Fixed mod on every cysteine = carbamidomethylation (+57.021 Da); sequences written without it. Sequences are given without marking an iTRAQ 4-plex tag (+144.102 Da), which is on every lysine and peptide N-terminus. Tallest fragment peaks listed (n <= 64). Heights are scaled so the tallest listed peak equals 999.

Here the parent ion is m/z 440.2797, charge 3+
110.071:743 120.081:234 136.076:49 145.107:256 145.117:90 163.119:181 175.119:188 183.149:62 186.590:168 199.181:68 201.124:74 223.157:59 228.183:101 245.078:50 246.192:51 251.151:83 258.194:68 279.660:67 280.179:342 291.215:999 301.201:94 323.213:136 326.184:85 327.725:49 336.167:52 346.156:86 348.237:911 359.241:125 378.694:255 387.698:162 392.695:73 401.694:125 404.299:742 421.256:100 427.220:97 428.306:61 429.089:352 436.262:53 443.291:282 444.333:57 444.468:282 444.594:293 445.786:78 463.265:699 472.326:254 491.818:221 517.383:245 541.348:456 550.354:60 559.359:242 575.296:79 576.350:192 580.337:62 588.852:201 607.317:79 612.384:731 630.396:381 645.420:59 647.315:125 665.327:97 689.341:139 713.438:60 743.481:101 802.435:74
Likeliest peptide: LTLSALLDGK (50%) / LTLSALIDGK (50%)
I/L variants: identical fragment masses.
Measured neutral mass: 1317.817 Da
Annotation for the leading candidate: 258.194 -> b1, 291.215 -> y1, 348.237 -> y2, 359.241 -> b2, 444.333 -> a3, 463.265 -> y3, 472.326 -> b3, 541.348 -> b4-H2O, 559.359 -> b4, 576.350 -> y4, 612.384 -> b5-H2O, 630.396 -> b5, 743.481 -> b6

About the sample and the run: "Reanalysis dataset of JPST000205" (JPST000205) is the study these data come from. The sample was prepared from Homo sapiens. Quantitative proteomics comparing a metastatic clone of the colorectal cancer cell line HCT116 with its non-metastatic parent clone. Samples were iTRAQ 4-plex labelled (metastatic: 116/117. The proteins underwent trypsin digestion. Acquired on LTQ Orbitrap Velos.